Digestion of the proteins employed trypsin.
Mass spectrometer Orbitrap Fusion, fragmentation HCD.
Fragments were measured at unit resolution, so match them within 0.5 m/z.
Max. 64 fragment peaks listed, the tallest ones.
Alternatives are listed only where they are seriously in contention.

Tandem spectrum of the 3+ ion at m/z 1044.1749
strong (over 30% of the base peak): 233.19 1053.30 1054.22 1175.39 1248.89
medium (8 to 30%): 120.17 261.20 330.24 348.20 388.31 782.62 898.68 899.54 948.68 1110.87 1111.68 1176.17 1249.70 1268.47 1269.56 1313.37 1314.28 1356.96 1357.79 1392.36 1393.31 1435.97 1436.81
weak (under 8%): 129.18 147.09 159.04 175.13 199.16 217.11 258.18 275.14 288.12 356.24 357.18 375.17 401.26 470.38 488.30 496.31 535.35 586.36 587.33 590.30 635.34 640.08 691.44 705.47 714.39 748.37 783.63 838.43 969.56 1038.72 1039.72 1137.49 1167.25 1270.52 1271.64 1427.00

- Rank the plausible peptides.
  1) LFSASEFEDPLVGEDTERANSMGLFLQK: almost certain, 99%

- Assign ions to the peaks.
  147.09	y1 +K
275.14	y2 +Q
388.31	y3 +L
535.35	y4 +F
705.47	y6 +GL
898.68	y16^2+
1053.30	y19^2+ +PLV
1110.87	y20^2+ +D
1175.39	y21^2+ +E
1248.89	y22^2+ +F
1313.37	y23^2+ +E
1356.96	y24^2+ +S
1392.36	y25^2+ +A
1435.97	y26^2+ +S
261.20	b2 +LF
348.20	b3 +S
635.34	b6 +ASE
129.18	y1-H2O
258.18	y2-NH3
330.24	b3-H2O
401.26	b4-H2O
488.30	b5-H2O
233.19	a2
120.17	F immonium

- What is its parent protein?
  Squalene synthase (FDFT1, P37268), residues 186 to 213.

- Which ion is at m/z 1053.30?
  m/z 1053.30, ion y19^2+, the last 19 residues (PLVGEDTERANSMGLFLQK), charge 2+.

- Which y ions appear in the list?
  y1, y2, y3, y4, y6, y16, y19, y20, y21, y22, y23, y24, y25 and y26.